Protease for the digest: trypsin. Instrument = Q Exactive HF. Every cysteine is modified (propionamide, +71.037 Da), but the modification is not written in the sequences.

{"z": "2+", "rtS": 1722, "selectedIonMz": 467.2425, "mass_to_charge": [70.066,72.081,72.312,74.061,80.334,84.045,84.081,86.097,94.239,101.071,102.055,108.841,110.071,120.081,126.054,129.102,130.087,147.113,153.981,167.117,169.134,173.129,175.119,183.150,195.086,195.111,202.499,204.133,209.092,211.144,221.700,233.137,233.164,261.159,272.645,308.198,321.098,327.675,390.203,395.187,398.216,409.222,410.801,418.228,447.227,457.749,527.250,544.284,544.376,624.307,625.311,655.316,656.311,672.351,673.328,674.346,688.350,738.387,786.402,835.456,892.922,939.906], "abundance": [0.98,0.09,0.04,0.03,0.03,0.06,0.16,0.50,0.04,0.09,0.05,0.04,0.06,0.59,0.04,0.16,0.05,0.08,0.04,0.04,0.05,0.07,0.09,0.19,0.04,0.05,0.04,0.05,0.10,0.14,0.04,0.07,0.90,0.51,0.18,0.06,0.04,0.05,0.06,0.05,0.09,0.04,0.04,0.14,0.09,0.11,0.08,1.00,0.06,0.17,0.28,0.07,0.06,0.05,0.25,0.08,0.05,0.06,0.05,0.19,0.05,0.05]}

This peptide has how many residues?
8 residues.

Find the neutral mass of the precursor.
The expression (m/z − 1.00728) × 2 evaluates to 932.470 Da.

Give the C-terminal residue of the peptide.
R, arginine.

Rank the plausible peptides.
FLQ(deam)PGSQR
Match confidence: confident, 99%

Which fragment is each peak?
- b5, 544.28
- imm P, 70.07
- a2, 233.16
- imm F, 120.08
- b2, 261.16
- imm L/I, 86.10
- y6, 673.33
- y5^2, 272.65
- imm Q, 101.07
- y4, 447.23
- y1, 175.12
- b5-NH3, 527.25
- y6-H2O, 655.32
- imm Q-NH3, 84.05
- b3, 390.20
- y7, 786.40

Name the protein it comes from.
Glutathione S-transferase A1 (GSTA1, Q28035), residues 197 to 204 (not unique: other genes encoding it, 3).

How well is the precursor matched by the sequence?
Calculated m/z 467.2431 implies an error of -1.2 ppm.

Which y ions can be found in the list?
y1, y4, y5, y6 and y7.

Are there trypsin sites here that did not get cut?
No missed cleavages.